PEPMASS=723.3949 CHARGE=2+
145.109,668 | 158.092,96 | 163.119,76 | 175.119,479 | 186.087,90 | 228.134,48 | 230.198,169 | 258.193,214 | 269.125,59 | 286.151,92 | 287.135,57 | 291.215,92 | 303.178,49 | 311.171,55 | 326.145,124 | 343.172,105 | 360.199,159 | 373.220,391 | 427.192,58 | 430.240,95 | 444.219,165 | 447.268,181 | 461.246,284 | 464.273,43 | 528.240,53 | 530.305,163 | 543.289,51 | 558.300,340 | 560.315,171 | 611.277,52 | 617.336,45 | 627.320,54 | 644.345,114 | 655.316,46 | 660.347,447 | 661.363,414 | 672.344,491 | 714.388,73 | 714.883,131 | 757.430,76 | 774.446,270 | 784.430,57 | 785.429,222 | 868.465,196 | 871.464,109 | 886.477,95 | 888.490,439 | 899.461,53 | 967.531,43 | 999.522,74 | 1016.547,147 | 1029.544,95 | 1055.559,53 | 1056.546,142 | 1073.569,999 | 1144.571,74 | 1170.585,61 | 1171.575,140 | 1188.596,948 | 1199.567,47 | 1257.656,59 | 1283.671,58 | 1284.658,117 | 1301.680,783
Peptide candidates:
* [iTRAQ4plex]-IDGQNLTVTGQR (very strong, 99%)
Calculated monoisotopic mass: 1444.7756 Da
Backbone bonds with an ion: 11 of 11
Protein: Heat shock protein beta-9 (Hspb9, Q9DAM3)
Residues: 75-86
Protein's organism: Mus musculus
Observed mass: 1444.775 Da
Order not shown by the fragments: none
Labelled peaks: 1073.569 -> y10, 1188.596 -> y11, 145.109 -> whole tag, 672.344 -> b5, 175.119 -> y1, 888.490 -> y8, 661.363 -> y6, 373.220 -> b2, 558.300 -> b4, 461.246 -> y4, 774.446 -> y7, 785.429 -> b6, 258.193 -> b1, 868.465 -> b7-H2O, 560.315 -> y5, 230.198 -> a1, 444.219 -> y4-NH3, 530.305 -> a4, 360.199 -> y3, 1016.547 -> y9, 1056.546 -> y10-NH3, 1171.575 -> y11-NH3, 714.883 -> parent-NH3^2, 644.345 -> a5, 871.464 -> y8-NH3, 343.172 -> y3-NH3, 158.092 -> y1-NH3, 886.477 -> b7, 430.240 -> b3, 286.151 -> y2-NH3, 186.087 -> int GQ, 757.430 -> a6, 999.522 -> y9-NH3, 714.388 -> parent-H2O^2, 1170.585 -> y11-H2O, 269.125 -> int TGQ-H2O, 287.135 -> int TGQ, 1055.559 -> y10-H2O, 543.289 -> y5-NH3, 303.178 -> y2, 228.134 -> int NL, 655.316 -> b5-NH3, 967.531 -> b8-H2O

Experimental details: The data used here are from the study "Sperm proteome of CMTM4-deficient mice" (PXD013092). Species of origin: Mus musculus. Recorded for this sample: material: sperm; itraq mix: Cmtm4 knockout and wild type. Digest: trypsin. The instrument used was Q Exactive.